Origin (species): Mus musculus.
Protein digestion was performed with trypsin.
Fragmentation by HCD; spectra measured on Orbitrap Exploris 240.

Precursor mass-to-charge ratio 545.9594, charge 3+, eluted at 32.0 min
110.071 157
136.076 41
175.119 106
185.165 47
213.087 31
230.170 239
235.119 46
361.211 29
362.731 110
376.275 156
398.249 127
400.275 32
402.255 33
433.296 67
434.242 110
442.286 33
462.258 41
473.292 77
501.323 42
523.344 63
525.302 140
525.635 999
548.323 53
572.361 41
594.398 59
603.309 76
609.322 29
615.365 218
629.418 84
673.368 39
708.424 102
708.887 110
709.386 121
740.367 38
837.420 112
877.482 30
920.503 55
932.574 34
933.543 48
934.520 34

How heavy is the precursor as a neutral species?
1634.856 Da. Working: subtract the proton mass 1.00728 from the m/z, then multiply by 3.

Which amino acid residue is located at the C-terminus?
It is arginine (R).

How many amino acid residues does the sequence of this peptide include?
It contains 13 residues.

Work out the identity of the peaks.
* 110.071 = imm H
* 175.119 = y1
* 230.170 = tag ion
* 400.275 = b2
* 501.323 = b3
* 603.309 = y5
* 615.365 = b4
* 740.367 = y6
* 837.420 = y7

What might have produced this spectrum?
(+229.16)-GLTNPSPHALEDR [very high, 99%]

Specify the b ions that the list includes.
b2, b3 and b4.

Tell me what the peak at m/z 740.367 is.
The signal at m/z 740.367 is annotated y6: the last 6 residues (HALEDR), charge 1+.

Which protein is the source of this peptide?
Indoleamine 2,3-dioxygenase 2 (Ido2, Q8R0V5), residues 366 to 378.